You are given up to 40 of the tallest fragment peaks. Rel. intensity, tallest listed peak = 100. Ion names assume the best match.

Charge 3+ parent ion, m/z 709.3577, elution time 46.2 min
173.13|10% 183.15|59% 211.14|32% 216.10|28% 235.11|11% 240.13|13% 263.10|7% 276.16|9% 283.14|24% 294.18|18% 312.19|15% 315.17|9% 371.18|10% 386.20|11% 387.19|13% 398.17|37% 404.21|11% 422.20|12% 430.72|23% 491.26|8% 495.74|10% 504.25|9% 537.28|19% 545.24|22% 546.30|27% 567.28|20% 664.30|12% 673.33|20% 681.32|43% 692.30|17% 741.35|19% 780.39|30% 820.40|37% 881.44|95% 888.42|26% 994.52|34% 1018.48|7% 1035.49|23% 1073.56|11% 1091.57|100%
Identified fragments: 276.16 (y2) | 404.21 (y3) | 567.28 (y4) | 681.32 (y5) | 780.39 (y6) | 881.44 (y7) | 994.52 (y8) | 1091.57 (y9) | 546.30 (y9++) | 216.10 (b2) | 741.35 (b7) | 371.18 (b7++) | 888.42 (b8) | 1035.49 (b9) | 386.20 (y3-H2O) | 387.19 (y3-NH3) | 664.30 (y5-NH3) | 1073.56 (y9-H2O) | 537.28 (y9-H2O++) | 1018.48 (b9-NH3) | 183.15 (int. PL-CO) | 211.14 (int. PL) | 235.11 (int. DF-CO) | 263.10 (int. DF) | 283.14 (int. PGQ) | 294.18 (int. PLT-H2O) | 312.19 (int. PLT) | 315.17 (int. TVN) | 398.17 (int. PGQD) | 545.24 (int. PGQDF)
Ranking:
  SQKPGQDFFPLTVNYQEK (confidence 99%)
PTMs: none; Molecular formula: C97H144N24O30; Mass error: +1.5 ppm; Explained intensity: 83%; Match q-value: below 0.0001; Residues whose order the peaks leave open: S1-Q2, K3-D7, E17-K18

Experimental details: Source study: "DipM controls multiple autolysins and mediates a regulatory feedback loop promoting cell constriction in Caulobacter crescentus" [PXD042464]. Species of origin: Caulobacter vibrioides. Recorded for this sample: strain: NA1000 derivative; material: cells; extract: anti-FLAG co-immunoprecipitation after formaldehyde crosslinking. enzyme=trypsin. Instrument = Q Exactive Plus; fragmentation = HCD.